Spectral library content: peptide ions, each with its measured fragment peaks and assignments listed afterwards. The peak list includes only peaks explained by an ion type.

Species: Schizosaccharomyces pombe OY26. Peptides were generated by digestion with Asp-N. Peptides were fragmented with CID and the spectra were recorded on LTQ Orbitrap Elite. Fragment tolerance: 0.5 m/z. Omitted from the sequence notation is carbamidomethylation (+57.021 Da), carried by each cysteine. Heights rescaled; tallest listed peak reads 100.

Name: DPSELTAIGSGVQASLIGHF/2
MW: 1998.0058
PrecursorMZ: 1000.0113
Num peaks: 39
360.13 3 y3
473.34 3 y4
542.28 5 b5
543.37 2 b5 isotope
625.29 3 b6-H2O
643.35 7 b6
673.40 5 y6
696.37 22 b7-H2O
697.36 8 b7-H2O isotope
714.36 20 b7
715.29 5 b7 isotope
744.35 4 y7
745.34 2 y7 isotope
799.36 3 a8
809.46 14 b8-H2O
827.42 39 b8
828.44 12 b8 isotope
855.48 7 y8-NH3
872.49 9 y8
873.48 6 y8 isotope
884.52 8 b9
971.50 11 b10 or y9
1028.61 24 y10
1029.55 11 y10 isotope
1115.62 17 y11
1127.63 8 b12
1172.65 100 y12
1173.69 66 y12 isotope
1255.59 4 b13
1267.62 3 y13-H2O
1285.76 32 y13
1286.78 23 y13 isotope
1326.64 4 b14
1356.72 12 y14
1357.73 9 y14 isotope
1457.89 6 y15
1458.89 6 y15 isotope
1639.97 5 b17
1640.97 4 b17 isotope
Reliability: very strong